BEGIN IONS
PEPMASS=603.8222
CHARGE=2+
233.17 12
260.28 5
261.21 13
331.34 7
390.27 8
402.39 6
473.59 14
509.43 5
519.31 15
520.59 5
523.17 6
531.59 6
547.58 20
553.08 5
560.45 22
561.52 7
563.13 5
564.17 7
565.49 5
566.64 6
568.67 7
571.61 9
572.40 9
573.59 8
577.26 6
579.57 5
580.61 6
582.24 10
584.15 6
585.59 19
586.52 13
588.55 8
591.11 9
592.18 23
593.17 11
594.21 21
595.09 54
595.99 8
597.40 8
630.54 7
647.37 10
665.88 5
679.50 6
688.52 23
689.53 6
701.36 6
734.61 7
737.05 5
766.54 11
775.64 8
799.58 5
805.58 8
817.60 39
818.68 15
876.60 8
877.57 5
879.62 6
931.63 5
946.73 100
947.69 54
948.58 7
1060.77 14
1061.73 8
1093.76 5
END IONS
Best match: LFEEQSAAALK
Chance of being right: 0.99
Could also be: -
Mods: none; Monoisotopic mass: 1205.6292 Da; Error: +0.5 ppm; Matched intensity: 63%; Order not shown by the fragments: none
Peak assignments: 233.17 [a2], 260.28 [y2], 261.21 [b2], 331.34 [y3], 390.27 [b3], 402.39 [y4], 473.59 [y5], 519.31 [b4], 547.58 [y10^2+], 560.45 [y6], 561.52 [y6 isotope], 595.09 [precursor-H2O^2+], 630.54 [b5-NH3], 647.37 [b5], 688.52 [y7], 689.53 [y7 isotope], 734.61 [b6], 799.58 [y8-H2O], 805.58 [b7], 817.60 [y8], 818.68 [y8 isotope], 876.60 [b8], 877.57 [b8 isotope], 946.73 [y9], 947.69 [y9 isotope], 1060.77 [b10], 1061.73 [b10 isotope], 1093.76 [y10]

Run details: The sample was prepared from Selaginella moellendorffii. Sample conditions: run type: fraction series; material: green tissue; extract: native protein extract, size exclusion chromatography; fraction: SEC fraction 05. Enzymatic digestion was performed using trypsin. The measurements were made on Orbitrap Fusion Lumos. Fragment tolerance: 0.5 m/z.